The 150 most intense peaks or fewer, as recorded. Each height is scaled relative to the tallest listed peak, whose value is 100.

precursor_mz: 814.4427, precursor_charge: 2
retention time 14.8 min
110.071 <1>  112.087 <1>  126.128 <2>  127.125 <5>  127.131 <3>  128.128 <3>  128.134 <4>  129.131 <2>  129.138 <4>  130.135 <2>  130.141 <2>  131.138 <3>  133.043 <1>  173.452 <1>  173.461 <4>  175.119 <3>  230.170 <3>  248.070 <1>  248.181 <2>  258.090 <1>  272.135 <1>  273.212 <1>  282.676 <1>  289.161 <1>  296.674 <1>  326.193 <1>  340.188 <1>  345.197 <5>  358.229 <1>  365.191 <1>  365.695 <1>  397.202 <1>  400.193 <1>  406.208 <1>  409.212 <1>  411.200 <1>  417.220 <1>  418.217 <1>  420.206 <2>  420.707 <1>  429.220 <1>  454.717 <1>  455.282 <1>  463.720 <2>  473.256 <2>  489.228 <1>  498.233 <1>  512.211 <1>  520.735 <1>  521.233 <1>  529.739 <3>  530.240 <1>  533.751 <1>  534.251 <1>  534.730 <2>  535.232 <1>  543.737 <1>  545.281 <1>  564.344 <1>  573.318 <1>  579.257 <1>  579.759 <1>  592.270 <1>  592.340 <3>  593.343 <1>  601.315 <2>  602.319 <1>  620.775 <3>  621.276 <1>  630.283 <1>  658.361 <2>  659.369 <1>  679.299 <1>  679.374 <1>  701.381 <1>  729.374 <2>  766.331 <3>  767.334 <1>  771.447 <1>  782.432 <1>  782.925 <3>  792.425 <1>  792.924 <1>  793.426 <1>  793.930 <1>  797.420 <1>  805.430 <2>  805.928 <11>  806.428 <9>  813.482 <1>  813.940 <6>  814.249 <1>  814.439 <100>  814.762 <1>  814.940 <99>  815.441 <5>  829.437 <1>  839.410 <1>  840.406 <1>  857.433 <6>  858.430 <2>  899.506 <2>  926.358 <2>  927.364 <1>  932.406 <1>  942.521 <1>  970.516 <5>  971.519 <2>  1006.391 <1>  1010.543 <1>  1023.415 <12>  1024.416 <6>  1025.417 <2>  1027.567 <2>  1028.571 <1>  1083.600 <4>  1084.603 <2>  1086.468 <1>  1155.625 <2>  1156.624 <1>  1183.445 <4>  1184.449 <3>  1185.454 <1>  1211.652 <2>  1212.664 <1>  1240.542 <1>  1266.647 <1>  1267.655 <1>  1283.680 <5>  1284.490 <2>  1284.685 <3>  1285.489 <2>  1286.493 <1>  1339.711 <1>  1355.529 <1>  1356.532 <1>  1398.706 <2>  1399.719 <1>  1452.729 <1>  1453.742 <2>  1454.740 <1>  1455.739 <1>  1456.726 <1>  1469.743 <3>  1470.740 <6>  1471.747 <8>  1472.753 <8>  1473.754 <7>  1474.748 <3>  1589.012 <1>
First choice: (+229.16)-DQQQQILQQNR
Estimated confidence: 0.99
PTMs: a TMT 6/10/11-plex tag on the N-terminus
Theoretical neutral mass: 1626.8641 Da
Precursor mass error: +4.2 ppm
Intensity explained: 67%
Backbone bonds with an ion: 10 of 10
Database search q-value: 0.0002
Order not fixed by the main ion series: none
Fragment matches: 112.087 [immonium R-NH3], 126.128 [reporter], 127.125 [reporter], 127.131 [reporter], 128.128 [reporter], 128.134 [reporter], 129.131 [reporter], 129.138 [reporter], 130.135 [reporter], 130.141 [reporter], 131.138 [reporter], 175.119 [y1], 230.170 [whole tag], 272.135 [y2-NH3], 289.161 [y2], 345.197 [b1], 400.193 [y3-NH3], 417.220 [y3], 473.256 [b2], 545.281 [y4], 573.318 [a3], 601.315 [b3], 602.319 [b3 13C], 658.361 [y5], 659.369 [y5 13C], 701.381 [a4], 729.374 [b4], 771.447 [y6], 805.430 [prec-H2O^2], 805.928 [prec-NH3^2], 806.428 [prec-NH3^2 13C], 814.439 [prec^2], 814.940 [prec^2 13C], 815.441 [prec^2 13C2], 829.437 [a5], 840.406 [b5-NH3], 857.433 [b5], 858.430 [b5 13C], 899.506 [y7], 942.521 [a6], 970.516 [b6], 971.519 [b6 13C], 1010.543 [y8-NH3], 1027.567 [y8], 1028.571 [y8 13C], 1083.600 [b7], 1084.603 [b7 13C], 1155.625 [y9], 1156.624 [y9 13C], 1211.652 [b8], 1212.664 [b8 13C], 1266.647 [y10-NH3], 1267.655 [y10-NH3 13C], 1283.680 [y10], 1284.685 [y10 13C], 1339.711 [b9]

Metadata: The sample derives from Homo sapiens. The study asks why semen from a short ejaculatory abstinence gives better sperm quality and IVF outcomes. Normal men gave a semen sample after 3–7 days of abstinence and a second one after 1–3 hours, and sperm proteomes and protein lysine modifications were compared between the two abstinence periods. Sample conditions: material: sperm from semen; clinical group: normal. The peptides come from proteins digested with trypsin. Acquisition details: instrument Orbitrap Fusion, fragmentation HCD.